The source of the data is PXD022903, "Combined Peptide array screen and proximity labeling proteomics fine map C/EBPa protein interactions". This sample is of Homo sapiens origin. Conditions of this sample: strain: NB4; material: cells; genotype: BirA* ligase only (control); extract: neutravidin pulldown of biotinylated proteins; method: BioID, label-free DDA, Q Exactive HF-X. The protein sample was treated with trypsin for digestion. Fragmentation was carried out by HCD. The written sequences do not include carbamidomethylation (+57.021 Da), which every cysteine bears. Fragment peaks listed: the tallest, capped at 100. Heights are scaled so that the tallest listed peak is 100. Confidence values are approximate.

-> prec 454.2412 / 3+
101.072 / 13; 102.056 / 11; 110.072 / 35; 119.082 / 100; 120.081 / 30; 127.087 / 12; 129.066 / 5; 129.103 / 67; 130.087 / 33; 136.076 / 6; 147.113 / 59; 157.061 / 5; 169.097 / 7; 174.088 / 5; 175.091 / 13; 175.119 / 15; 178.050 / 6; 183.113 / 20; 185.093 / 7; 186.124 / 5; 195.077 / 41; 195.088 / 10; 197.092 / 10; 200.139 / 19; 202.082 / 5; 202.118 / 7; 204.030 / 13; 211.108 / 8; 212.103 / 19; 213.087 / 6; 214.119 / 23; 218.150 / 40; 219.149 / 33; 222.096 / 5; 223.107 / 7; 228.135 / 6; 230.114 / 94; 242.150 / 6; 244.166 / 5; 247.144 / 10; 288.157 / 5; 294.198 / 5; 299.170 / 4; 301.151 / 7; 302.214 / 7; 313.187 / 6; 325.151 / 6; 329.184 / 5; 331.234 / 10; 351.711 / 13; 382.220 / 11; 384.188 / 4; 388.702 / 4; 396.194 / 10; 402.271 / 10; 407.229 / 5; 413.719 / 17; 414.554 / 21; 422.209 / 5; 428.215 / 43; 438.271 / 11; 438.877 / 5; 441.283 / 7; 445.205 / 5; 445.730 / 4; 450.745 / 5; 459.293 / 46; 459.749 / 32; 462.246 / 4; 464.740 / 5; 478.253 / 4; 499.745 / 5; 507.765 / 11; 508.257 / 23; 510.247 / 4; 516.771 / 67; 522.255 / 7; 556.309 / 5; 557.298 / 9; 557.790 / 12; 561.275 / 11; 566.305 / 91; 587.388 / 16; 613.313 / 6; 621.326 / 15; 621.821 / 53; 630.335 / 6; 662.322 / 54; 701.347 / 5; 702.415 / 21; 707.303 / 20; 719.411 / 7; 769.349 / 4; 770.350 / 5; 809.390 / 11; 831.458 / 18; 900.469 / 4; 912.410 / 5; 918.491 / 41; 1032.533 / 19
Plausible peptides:
- TQVNSEDKGALAK	99%
Elemental formula: C56H97N17O22; Error: +1.7 ppm; Explained intensity: 57%; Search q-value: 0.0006; Source protein: Large ribosomal subunit protein eL8 (RPL7A, P62424); Position in protein: 205-217; Organism: Homo sapiens; Stretches of unproven order: none
Assigned peaks:
101.072	immonium Q
102.056	immonium E
129.066	int(GA)
129.103	y1-H2O
130.087	y1-NH3
147.113	y1
174.088	int(NS-CO)
186.124	int(KG)
200.139	y2-H2O
202.082	int(NS)
202.118	a2
212.103	b2-H2O
213.087	b2-NH3
214.119	int(VN)
218.150	y2
228.135	int(QV)
230.114	b2
242.150	int(GAL)
294.198	y6 2+
301.151	int(VNS)
313.187	int(GALA)
329.184	b3
331.234	y3
351.711	y7 2+
402.271	y4
407.229	y8-H2O 2+
450.745	y9-H2O 2+
459.293	y5
459.749	y9 2+
507.765	y10-H2O 2+
508.257	y10-NH3 2+
516.771	y10 2+
557.298	y11-H2O 2+
557.790	y11-NH3 2+
566.305	y11 2+
587.388	y6
621.326	y12-H2O 2+
621.821	y12-NH3 2+
630.335	y12 2+
702.415	y7
831.458	y8
918.491	y9
1032.533	y10